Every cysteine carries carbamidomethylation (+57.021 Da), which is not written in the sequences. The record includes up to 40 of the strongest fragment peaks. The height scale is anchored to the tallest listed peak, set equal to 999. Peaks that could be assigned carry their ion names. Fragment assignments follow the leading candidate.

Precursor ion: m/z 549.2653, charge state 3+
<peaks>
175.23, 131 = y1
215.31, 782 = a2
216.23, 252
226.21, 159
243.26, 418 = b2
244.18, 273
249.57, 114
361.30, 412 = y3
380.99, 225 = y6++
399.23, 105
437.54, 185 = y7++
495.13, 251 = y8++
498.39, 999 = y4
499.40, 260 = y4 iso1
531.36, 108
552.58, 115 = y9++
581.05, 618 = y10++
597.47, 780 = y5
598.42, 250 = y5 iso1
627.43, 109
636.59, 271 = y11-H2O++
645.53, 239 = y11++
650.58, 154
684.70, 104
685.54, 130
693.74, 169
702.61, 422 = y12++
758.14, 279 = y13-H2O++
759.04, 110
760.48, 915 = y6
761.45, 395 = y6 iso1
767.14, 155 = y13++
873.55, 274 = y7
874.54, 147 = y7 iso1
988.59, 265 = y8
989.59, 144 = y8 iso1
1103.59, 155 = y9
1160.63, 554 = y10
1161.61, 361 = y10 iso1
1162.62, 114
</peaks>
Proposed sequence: LENEGDDLYVHSVR
Certainty: 0.99
Mods: none
Precursor error: -0.2 ppm
Explained intensity: 84%
Bond coverage: 12 of 13
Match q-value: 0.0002
Precursor neutral mass: 1644.774 Da

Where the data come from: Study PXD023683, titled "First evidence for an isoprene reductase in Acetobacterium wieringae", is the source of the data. Experimental condition: organism: enrichment culture (Acetobacterium wieringae and Comamonas sp.); material: cells; medium: H2/bicarbonate minimal medium; treatment: isoprene; time: 10 days. enzyme=trypsin. Recorded with HCD fragmentation (instrument: Orbitrap Fusion Lumos). Expect fragment mass errors of up to 0.5 m/z.